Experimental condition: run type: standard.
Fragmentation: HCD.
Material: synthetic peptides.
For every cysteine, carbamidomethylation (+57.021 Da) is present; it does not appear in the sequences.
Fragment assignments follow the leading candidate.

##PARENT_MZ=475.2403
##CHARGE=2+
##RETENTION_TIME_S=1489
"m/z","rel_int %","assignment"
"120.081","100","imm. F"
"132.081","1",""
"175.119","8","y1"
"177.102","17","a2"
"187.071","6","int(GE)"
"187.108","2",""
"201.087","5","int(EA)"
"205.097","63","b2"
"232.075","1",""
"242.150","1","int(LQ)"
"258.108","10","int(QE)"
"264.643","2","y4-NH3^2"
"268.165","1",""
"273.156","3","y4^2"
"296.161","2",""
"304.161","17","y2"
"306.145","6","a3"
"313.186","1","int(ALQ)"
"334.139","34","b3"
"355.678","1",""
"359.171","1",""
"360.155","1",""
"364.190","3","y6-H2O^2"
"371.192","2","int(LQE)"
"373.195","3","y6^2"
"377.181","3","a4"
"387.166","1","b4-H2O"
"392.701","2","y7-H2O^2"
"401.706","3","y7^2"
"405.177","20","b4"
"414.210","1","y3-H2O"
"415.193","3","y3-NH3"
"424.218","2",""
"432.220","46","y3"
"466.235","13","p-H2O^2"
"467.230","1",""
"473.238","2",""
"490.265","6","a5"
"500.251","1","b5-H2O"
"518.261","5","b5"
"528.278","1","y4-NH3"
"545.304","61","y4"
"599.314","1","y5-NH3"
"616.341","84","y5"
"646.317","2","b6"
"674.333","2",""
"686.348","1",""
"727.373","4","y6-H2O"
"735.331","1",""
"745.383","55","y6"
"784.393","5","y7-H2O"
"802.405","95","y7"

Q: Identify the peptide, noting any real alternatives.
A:
1. FGEALQER	very strong, 99%

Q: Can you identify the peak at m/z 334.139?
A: The peak at m/z 334.139 belongs to b3, i.e. the first 3 residues (FGE), charge 1+.

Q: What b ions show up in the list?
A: b2, b3, b4, b5 and b6.